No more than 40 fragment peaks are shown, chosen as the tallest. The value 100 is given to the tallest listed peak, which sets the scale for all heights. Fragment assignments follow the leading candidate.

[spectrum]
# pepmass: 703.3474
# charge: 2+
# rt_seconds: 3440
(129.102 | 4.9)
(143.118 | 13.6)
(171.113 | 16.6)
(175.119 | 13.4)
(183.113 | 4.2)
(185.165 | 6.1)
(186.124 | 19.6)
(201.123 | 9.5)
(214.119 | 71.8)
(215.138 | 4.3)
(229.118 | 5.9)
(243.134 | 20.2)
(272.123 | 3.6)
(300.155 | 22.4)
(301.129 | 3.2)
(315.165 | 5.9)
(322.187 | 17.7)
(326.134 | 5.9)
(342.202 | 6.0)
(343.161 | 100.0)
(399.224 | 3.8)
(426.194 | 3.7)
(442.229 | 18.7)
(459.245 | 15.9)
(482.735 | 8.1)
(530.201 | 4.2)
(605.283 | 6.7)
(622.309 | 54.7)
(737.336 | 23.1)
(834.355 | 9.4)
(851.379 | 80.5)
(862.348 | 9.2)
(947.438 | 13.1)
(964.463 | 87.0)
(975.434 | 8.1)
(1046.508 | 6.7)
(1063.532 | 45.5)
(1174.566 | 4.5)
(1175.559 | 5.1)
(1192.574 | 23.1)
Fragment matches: 343.161 = b3, 964.463 = y7, 851.379 = y6, 214.119 = b2, 622.309 = y4, 1063.532 = y8, 737.336 = y5, 1192.574 = y9, 243.134 = LE internal, 186.124 = a2, 442.229 = b4, 322.187 = y2, 459.245 = y3, 175.119 = y1, 947.438 = b8, 201.123 = EV-CO internal, 834.355 = y6-NH3, 482.735 = y7++, 1046.508 = y8-NH3, 605.283 = y4-NH3, 342.202 = LEV internal, 229.118 = EV internal, 315.165 = a3, 1175.559 = y9-H2O isotope, 1174.566 = y9-H2O, 215.138 = LE-CO internal, 530.201 = NDYH internal, 426.194 = y6++, 301.129 = YH internal
Potential peptides: {"(carb)-GLEVINDYHFR": "99%"}
Elemental formula: C63H92N18O19
Calculated monoisotopic mass: 1404.6786 Da
Precursor error: +1.2 ppm
Explained intensity: 87%
Bond coverage: 9 of 10

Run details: This one is from Homo sapiens. Sample details: clinical group: histologically normal; time: adult; material: monocytes; extract: basic reversed-phase peptide fractionation; method: basic reversed-phase fractionation, LTQ Orbitrap Elite; fraction: 11. Digest: trypsin. Ions fragmented via HCD.